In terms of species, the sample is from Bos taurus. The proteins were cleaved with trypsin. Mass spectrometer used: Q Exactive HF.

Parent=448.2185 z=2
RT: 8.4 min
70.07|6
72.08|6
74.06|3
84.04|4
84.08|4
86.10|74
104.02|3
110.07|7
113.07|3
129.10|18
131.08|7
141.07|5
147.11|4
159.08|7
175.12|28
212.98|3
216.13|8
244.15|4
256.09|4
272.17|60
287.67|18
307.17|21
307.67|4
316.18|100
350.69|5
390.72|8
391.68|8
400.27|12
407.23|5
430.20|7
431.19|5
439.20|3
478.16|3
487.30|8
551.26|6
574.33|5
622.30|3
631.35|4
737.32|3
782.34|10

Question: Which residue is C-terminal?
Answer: Arginine, R.

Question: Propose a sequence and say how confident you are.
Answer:
1. LC[Trioxidation]GSSKPR (0.90)

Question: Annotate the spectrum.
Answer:
* 70.07 = Imm-P
* 84.08 = Imm-K-NH3
* 86.10 = Imm-L/I
* 175.12 = y1
* 216.13 = int(SK)
* 244.15 = y4++
* 272.17 = y2
* 287.67 = y5++
* 307.17 = y6-H2O++
* 316.18 = y6++
* 391.68 = y7++
* 400.27 = y3
* 478.16 = b5-H2O
* 487.30 = y4
* 574.33 = y5
* 631.35 = y6
* 782.34 = y7

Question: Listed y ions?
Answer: y1, y2, y3, y4, y5, y6 and y7.

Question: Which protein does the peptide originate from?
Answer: Cubilin (CUBN, F1MKV7), residues 2645 to 2652.